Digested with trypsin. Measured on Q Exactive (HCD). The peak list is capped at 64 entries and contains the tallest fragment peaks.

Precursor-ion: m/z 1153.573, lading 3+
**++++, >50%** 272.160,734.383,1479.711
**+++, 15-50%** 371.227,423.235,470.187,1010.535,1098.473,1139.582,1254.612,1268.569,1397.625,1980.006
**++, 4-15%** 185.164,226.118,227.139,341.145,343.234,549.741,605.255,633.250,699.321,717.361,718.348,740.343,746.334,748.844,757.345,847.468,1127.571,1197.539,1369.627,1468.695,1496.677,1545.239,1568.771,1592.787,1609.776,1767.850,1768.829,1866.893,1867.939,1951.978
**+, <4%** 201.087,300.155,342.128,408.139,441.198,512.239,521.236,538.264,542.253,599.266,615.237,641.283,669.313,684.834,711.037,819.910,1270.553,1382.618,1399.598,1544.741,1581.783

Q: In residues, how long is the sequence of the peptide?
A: Number of residues: 31.

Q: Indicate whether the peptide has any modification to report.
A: No modification to report.

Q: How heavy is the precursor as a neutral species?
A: 3457.697 Da, where the mass equals 3 times (m/z − 1.00728).

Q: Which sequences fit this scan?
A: SALVPSASREEPEDVAEVLPQDEYIPVDTFR
Match confidence: confident, 99%

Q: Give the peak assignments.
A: y3 = 423.235 | y4 = 538.264 | y6 = 734.383 | y7 = 847.468 | y8 = 1010.535 | y9 = 1139.582 | y10 = 1254.612 | y12 = 1479.711 | y13 = 1592.787 | y27^2+ = 1544.741 | b3 = 272.160 | b4 = 371.227 | b11 = 1127.571 | b14 = 1468.695 | b16^2+ = 819.910 | b17 = 1767.850 | b18 = 1866.893 | b19 = 1980.006 | y4-17 = 521.236 | y6-17 = 717.361 | a4 = 343.234 | int(AE) = 201.087 | int(PQ) = 226.118 | int(VAE) = 300.155 | int(PQD) = 341.145 | int(PED) = 342.128 | int(DEY) = 408.139 | int(PEDV) = 441.198 | int(PQDE) = 470.187 | int(PEDVA) = 512.239 | int(PQDEY) = 633.250 | int(PEDVAE) = 641.283 | int(PQDEYI) = 746.334 | y27^2+ isotope = 1545.239

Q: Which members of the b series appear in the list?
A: b3, b4, b11, b14, b16, b17, b18 and b19.